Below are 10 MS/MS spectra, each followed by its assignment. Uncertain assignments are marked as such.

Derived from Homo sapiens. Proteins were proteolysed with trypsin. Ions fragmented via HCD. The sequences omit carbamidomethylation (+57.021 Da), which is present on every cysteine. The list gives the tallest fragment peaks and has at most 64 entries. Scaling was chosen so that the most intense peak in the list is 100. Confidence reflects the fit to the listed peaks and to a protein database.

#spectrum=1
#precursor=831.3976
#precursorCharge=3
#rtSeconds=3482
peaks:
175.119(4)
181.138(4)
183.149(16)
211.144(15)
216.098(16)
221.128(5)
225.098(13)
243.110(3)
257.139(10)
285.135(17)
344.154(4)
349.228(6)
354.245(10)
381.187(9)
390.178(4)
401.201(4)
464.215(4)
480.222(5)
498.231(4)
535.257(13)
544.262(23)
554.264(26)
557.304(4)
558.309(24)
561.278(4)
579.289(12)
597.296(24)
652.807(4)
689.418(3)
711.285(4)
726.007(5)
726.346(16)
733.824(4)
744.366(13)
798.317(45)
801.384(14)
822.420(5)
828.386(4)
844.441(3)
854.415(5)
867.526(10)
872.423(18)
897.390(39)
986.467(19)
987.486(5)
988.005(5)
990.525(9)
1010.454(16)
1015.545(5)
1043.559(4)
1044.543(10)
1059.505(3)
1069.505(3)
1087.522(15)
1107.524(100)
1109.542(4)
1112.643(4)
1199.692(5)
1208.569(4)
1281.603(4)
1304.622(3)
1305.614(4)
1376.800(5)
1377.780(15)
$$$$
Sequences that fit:
  [Acetyl]-QKHSATTVFGANTPIVSCNFDR | 90%
Elemental formula: C107H166N32O35S | Calculated mass: 2491.1914 Da | Protein: Myoferlin (MYOF, Q9NZM1) | Organism: Homo sapiens | Order not shown by the fragments: Q1-N12, P14-I15, C18-D21
Peaks accounted for: 1107.524 [y9+] | 798.317 [y6+] | 897.390 [y7+] | 554.264 [y9++] | 175.119 [y1+] | 1208.569 [y10+] | 344.154 [int GANT] | 652.807 [y11-H2O++] | 711.285 [y5+] | 390.178 [int FGAN] | 243.110 [int GAN]

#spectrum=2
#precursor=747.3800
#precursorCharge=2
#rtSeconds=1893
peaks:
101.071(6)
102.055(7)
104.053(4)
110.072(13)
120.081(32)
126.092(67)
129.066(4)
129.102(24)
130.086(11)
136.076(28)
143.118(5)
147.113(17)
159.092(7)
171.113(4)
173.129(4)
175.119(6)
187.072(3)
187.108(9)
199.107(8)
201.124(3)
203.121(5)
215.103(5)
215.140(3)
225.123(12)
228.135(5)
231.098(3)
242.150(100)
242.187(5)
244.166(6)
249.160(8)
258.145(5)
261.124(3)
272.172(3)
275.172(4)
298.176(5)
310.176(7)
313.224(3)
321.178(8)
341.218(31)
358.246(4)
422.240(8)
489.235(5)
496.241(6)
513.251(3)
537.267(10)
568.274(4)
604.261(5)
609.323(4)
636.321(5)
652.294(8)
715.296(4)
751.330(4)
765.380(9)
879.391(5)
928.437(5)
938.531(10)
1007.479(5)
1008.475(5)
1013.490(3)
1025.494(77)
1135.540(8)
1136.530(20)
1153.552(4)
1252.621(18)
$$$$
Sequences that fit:
  [Acetyl]-AKVQPYLDDFQK | 80%
  AK[Acetyl]VQPYLDDFQK | 10%
Protein: Apolipoprotein A-I (APOA1, P02647) | Organism: Homo sapiens
Peaks accounted for (top candidate): 242.150 [b2+] | 1025.494 [y8+] | 120.081 [immonium F] | 341.218 [b3+] | 136.076 [immonium Y] | 129.102 [y1-H2O+] | 1136.530 [y9-NH3+] | 1252.621 [y10+] | 147.113 [y1+] | 225.123 [b2-NH3+] | 130.086 [y1-NH3+] | 537.267 [y4+] | 765.380 [y6+] | 652.294 [y5+] | 1135.540 [y9-H2O+] | 422.240 [y3+] | 101.071 [immonium Q] | 928.437 [y7+] | 1008.475 [y8-NH3+] | 228.135 [int VQ] | 604.261 [int PYLDD] | 258.145 [y2-NH3+] | 489.235 [int PYLD] | 1007.479 [y8-H2O+] | 1153.552 [y9+] | 568.274 [y9-H2O++] | 275.172 [y2+] | 751.330 [int PYLDDF] | 313.224 [a3+] | 513.251 [y8++] | 261.124 [int PY]

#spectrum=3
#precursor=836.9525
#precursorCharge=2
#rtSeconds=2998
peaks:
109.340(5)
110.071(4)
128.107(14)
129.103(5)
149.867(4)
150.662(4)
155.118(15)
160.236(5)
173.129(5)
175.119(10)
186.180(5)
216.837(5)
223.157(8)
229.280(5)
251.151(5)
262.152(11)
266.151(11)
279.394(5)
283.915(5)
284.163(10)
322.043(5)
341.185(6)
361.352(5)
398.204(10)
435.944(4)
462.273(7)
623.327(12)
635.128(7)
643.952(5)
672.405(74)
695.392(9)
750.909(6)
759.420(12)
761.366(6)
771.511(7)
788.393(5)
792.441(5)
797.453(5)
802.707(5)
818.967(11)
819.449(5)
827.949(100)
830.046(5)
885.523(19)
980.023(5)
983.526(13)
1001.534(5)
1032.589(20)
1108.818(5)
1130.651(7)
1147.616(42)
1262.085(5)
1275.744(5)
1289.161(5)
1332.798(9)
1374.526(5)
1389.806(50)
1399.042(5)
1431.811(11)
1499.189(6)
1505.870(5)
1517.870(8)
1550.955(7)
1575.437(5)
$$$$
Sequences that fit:
  [Acetyl]-LQGGKDFNVPLSISR | 99%
Elemental formula: C74H121N21O23 | Calculated mass: 1671.8944 Da | Protein: PDZ and LIM domain protein 7 (PDLIM7, Q9NR12) | Organism: Homo sapiens | Order not shown by the fragments: N8-V9, P10-L11, S12-I13
Peaks accounted for: 827.949 [p-H2O++] | 672.405 [y6+] | 1147.616 [y10+] | 1032.589 [y9+] | 885.523 [y8+] | 128.107 [a1+] | 759.420 [y14++] | 623.327 [b6-H2O+] | 266.151 [b2-H2O+] | 262.152 [y2+] | 284.163 [b2+] | 175.119 [y1+] | 398.204 [b4+] | 462.273 [y4+] | 341.185 [b3+] | 788.393 [b7+]

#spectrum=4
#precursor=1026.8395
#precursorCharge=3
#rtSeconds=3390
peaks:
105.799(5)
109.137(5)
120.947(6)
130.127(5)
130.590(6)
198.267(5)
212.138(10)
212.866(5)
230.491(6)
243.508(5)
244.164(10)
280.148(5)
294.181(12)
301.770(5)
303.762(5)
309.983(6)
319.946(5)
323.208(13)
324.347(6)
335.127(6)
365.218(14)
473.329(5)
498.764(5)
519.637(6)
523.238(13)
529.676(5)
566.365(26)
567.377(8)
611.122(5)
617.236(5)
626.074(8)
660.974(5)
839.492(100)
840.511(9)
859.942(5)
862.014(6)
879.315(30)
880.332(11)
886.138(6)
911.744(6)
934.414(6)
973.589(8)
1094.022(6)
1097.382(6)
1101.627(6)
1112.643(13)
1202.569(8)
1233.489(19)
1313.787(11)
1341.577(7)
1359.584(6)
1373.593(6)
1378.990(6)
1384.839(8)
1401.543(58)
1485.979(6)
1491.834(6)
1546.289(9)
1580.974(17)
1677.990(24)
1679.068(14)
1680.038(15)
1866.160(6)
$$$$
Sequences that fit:
  [Acetyl]-KCCVECPPCPAPPVAGPSVFLFPPKPK | 90%
Elemental formula: C140H216N34O36S4 | Calculated mass: 3077.4999 Da | Protein: Immunoglobulin heavy constant gamma 2 (IGHG2, P01859) | Organism: Homo sapiens | Order not shown by the fragments: K1-C6, P7-C9, P10-A11, P12-A15, G16-V19, F20-F22, P23-K25, P26-K27
Peaks accounted for: 839.492 [y16++] | 1401.543 [b11+] | 879.315 [b6+] | 566.365 [y5+] | 1677.990 [y16+] | 365.218 [int APPV] | 523.238 [int PPCPA] | 323.208 [int PPK] | 294.181 [int PPV] | 1313.787 [y12+] | 244.164 [y2+] | 973.589 [y8+] | 617.236 [b9++]

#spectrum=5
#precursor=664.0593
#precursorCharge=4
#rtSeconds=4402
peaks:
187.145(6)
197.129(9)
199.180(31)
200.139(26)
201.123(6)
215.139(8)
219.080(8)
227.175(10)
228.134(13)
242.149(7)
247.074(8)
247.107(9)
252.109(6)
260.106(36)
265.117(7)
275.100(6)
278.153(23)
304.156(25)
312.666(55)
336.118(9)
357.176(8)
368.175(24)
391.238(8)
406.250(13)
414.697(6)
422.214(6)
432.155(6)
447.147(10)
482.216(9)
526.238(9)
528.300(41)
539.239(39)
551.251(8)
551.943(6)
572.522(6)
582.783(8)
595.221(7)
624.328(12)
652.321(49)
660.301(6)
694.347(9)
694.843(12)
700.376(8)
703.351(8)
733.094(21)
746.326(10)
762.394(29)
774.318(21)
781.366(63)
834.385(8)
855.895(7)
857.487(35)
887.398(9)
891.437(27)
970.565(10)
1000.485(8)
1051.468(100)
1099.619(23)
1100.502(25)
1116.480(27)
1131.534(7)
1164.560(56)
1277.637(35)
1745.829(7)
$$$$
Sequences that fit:
  MVHNGIEYGDMQLICEAYHLMK via the M+1 peak | 90%
Elemental formula: C115H178N30O34S4 | Calculated mass: 2651.2005 Da | Protein: 6-phosphogluconate dehydrogenase, decarboxylating (PGD, P52209) | Organism: Homo sapiens | Order not shown by the fragments: M1-H3, Y8-G9, A17-Y18, M21-K22
Peaks accounted for: 1051.468 [y8+] | 781.366 [b7+] | 1164.560 [y9+] | 652.321 [b6+] | 528.300 [y4+] | 539.239 [b5+] | 260.106 [int MQ] | 1277.637 [y10+] | 199.180 [int LI-CO] | 762.394 [y6+] | 1116.480 [b10+] | 891.437 [y7+] | 368.175 [b3+] | 278.153 [y2+] | 624.328 [a6+] | 694.843 [y11-NH3++] | 227.175 [int LI] | 482.216 [b4+] | 526.238 [y8++] | 694.347 [y11-H2O++] | 336.118 [int YGD] | 247.074 [int DM] | 551.251 [y13+++] | 582.783 [y9++] | 219.080 [int DM-CO] | 703.351 [y11++] | 391.238 [y3+] | 242.149 [int QL] | 422.214 [int HNGI] | 252.109 [int HN] | 432.155 [int GDMQ]

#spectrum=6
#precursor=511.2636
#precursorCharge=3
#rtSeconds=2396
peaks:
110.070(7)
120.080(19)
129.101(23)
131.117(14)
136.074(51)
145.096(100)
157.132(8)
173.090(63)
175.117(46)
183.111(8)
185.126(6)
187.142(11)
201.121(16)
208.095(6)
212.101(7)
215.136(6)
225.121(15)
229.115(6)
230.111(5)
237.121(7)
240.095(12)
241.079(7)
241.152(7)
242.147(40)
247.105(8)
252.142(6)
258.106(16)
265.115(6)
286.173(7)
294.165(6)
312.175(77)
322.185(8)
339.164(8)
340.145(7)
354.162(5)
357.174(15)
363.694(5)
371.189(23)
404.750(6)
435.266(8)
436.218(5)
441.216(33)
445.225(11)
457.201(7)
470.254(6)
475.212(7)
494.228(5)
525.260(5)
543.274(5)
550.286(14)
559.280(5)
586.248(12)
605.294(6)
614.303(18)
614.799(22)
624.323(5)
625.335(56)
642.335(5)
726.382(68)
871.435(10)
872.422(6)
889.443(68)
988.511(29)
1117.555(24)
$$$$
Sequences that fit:
  TALQEVYTLAEHR via the M+1 peak | 90%
Elemental formula: C67H107N19O22 | Calculated mass: 1529.7838 Da | Protein: Importin-8 (IPO8, O15397) | Organism: Homo sapiens | Order not shown by the fragments: T1-A2, L9-A10
Peaks accounted for: 145.096 [a2+] | 312.175 [y2+] | 889.443 [y7+] | 726.382 [y6+] | 173.090 [b2+] | 625.335 [y5+] | 136.074 [immonium Y] | 175.117 [y1+] | 242.147 [int LQ] | 441.216 [y3+] | 988.511 [y8+] | 1117.555 [y9+] | 371.189 [int LQE] | 614.799 [y10-NH3++] | 614.303 [y10-H2O++] | 258.106 [int QE] | 201.121 [int EV-CO] | 357.174 [int QEV] | 240.095 [int QE-H2O] | 187.142 [int TL-CO] | 445.225 [y7++] | 871.435 [y7-H2O+] | 339.164 [int QEV-H2O] | 157.132 [int AL-CO] | 247.105 [int YT-H2O] | 237.121 [int YT-CO] | 286.173 [b3+] | 110.070 [immonium H] | 872.422 [y7-NH3+] | 294.165 [y2-H2O+] | 265.115 [int YT] | 229.115 [int EV] | 185.126 [int AL] | 470.254 [int LQEV] | 215.136 [int TL] | 363.694 [y6++] | 543.274 [b5+] | 230.111 [int QE-CO] | 642.335 [b6+] | 559.280 [y9++] | 436.218 [y7-H2O++] | 525.260 [b5-H2O+] | 624.323 [b6-H2O+]

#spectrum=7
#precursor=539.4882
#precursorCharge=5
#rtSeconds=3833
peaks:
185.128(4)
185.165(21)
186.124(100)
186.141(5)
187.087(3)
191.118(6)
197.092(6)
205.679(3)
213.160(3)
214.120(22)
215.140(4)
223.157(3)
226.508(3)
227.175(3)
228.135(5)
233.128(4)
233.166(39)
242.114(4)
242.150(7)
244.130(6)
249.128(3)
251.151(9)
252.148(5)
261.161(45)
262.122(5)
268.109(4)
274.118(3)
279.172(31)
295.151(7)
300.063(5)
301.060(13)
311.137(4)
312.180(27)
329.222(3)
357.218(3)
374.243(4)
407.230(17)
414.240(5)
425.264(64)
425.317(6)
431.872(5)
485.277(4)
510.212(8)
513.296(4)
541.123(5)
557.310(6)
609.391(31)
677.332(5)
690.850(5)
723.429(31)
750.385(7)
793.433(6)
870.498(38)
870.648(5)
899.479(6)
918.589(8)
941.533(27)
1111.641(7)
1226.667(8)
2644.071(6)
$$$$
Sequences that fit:
  NVNVQNFHISWKDGLAFNALIHR | 90%
Elemental formula: C123H185N37O32 | Calculated mass: 2692.3986 Da | Protein: Alpha-actinin-4 (ACTN4, O43707) | Organism: Homo sapiens | Order not shown by the fragments: N1-V2, N3-K12, G14-L15, A19-L20, H22-R23
Peaks accounted for: 186.124 [a2+] | 425.264 [y3+] | 870.498 [y7+] | 609.391 [y5+] | 723.429 [y6+] | 941.533 [y8+] | 312.180 [y2+] | 214.120 [b2+] | 251.151 [int HI] | 1226.667 [y11+] | 242.150 [int GLA] | 1111.641 [y10+] | 295.151 [y2-NH3+] | 244.130 [int KD] | 197.092 [b2-NH3+] | 262.122 [int NF] | 414.240 [int KDGL] | 228.135 [int VQ] | 311.137 [b3-NH3+] | 185.128 [int LA] | 223.157 [int HI-CO] | 274.118 [int SW] | 227.175 [int LI]

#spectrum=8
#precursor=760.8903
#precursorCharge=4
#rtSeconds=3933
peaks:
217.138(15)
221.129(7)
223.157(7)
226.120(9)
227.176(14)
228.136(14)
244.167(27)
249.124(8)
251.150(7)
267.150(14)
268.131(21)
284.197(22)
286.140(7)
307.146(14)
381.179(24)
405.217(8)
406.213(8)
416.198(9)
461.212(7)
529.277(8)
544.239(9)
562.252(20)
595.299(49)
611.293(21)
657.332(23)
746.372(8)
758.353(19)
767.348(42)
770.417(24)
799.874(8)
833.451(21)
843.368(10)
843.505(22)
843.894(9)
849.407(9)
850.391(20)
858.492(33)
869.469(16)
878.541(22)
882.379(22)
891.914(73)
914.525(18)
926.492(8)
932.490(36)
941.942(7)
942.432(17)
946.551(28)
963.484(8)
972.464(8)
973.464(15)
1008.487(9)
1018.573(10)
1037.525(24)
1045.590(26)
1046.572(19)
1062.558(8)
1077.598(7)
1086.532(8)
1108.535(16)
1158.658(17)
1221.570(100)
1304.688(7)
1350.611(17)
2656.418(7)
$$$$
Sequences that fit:
  FKLPPGEYILVPSTFEPNKDGDFCIR via the M+1 peak | 90%
Elemental formula: C141H211N33O40S | Calculated mass: 3038.5212 Da | Protein: Calpain-2 catalytic subunit (CAPN2, P17655) | Organism: Homo sapiens | Order not shown by the fragments: F1-Y8, T14-F15, P17-K19, G21-D22, F23-R26
Peaks accounted for: 1221.570 [y10+] | 891.914 [y15++] | 595.299 [y4+] | 767.348 [y6+] | 932.490 [b8+] | 1045.590 [b9+] | 381.179 [int PPGE] | 882.379 [y7+] | 268.131 [int PST-H2O] | 611.293 [y10++] | 562.252 [int PSTFE] | 1158.658 [b10+] | 1350.611 [y11+] | 843.368 [y14++] | 544.239 [int PPGEY] | 799.874 [y13++] | 286.140 [int PST]

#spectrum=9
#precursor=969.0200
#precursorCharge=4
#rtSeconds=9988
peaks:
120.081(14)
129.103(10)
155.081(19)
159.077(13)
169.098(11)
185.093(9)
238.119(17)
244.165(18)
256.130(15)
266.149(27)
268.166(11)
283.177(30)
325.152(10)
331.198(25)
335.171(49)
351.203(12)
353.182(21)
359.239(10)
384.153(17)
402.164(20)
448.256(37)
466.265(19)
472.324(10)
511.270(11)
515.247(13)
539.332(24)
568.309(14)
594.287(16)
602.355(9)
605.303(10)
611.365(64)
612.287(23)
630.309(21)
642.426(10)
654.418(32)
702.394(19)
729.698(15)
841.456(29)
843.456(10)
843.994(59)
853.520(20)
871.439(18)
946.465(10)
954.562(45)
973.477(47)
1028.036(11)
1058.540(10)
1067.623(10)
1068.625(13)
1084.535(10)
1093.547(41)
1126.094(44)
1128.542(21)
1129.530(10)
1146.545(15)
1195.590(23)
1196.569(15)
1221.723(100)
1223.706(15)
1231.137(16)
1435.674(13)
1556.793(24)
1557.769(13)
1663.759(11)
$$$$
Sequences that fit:
  SPASSSLPAFLPTTHSPPGPQQPPASLPGLTAQPLLSPK via the M+1 peak | 90%
Elemental formula: C176H279N45O53 | Calculated mass: 3871.0520 Da | Protein: Tensin-1 (TNS1, Q9HBL0) | Organism: Homo sapiens | Order not shown by the fragments: S1-P2, S4-L7, P8-L11, P12-Q22, P23-L27, P28-L30, A32-Q33, P34-L36, P38-K39
Peaks accounted for: 1221.723 [y12+] | 611.365 [y12++] | 843.994 [y17++] | 954.562 [y9+] | 1093.547 [b22++] | 654.418 [y6+] | 266.149 [int PPA] | 331.198 [y3+] | 630.309 [b7+] | 353.182 [int PPAS] | 853.520 [y8+] | 466.265 [int PPASL] | 244.165 [y2+] | 238.119 [b3-H2O+] | 256.130 [b3+] | 568.309 [int PGLTAQ] | 120.081 [immonium F] | 268.166 [int LPG] | 129.103 [y1-H2O+] | 605.303 [int PPGPQQ] | 1084.535 [b22-H2O++] | 325.152 [b4-H2O+] | 1058.540 [b11+] | 185.093 [b2+] | 602.355 [y12-H2O++]

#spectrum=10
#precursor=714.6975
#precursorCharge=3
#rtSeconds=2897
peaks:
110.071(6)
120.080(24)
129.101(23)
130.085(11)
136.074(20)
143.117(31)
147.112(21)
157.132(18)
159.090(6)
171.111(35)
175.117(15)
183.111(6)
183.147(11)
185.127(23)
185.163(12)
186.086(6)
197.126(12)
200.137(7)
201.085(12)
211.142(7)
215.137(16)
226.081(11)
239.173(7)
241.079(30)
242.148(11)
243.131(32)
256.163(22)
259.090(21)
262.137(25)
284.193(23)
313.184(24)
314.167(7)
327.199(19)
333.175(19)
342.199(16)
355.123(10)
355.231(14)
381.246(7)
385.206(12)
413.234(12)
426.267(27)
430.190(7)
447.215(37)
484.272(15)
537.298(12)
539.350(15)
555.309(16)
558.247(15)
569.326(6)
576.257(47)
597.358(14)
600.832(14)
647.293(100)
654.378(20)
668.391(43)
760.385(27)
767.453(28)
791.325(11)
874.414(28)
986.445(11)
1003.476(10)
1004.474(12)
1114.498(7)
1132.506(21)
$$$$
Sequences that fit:
  VAIAALEVLEEENLAENADK via the M+1 peak | 90%
Elemental formula: C92H153N23O35 | Calculated mass: 2140.0899 Da | Protein: Ornithine aminotransferase, mitochondrial (OAT, P04181) | Organism: Homo sapiens | Order not shown by the fragments: V1-A2, L9-E10, N13-L14
Peaks accounted for: 647.293 [y6+] | 576.257 [y5+] | 668.391 [b7+] | 447.215 [y4+] | 171.111 [b2+] | 243.131 [int LE] | 143.117 [a2+] | 241.079 [int EE-H2O] | 874.414 [y8+] | 767.453 [b8+] | 426.267 [b5+] | 262.137 [y2+] | 185.127 [int AI] | 129.101 [y1-H2O+] | 284.193 [b3+] | 256.163 [int AIA] | 1132.506 [y10+] | 259.090 [int EE] | 147.112 [y1+] | 333.175 [y3+] | 327.199 [int AIAA] | 157.132 [int AI-CO] | 342.199 [int LEV] | 215.137 [int LE-CO] | 558.247 [y5-H2O+] | 539.350 [b6+] | 355.231 [b4+] | 413.234 [int ALEV] | 201.085 [int AE] | 385.206 [int AALE] | 130.085 [y1-NH3+] | 1114.498 [y10-H2O+] | 430.190 [y4-NH3+] | 314.167 [int ALE] | 186.086 [int NA]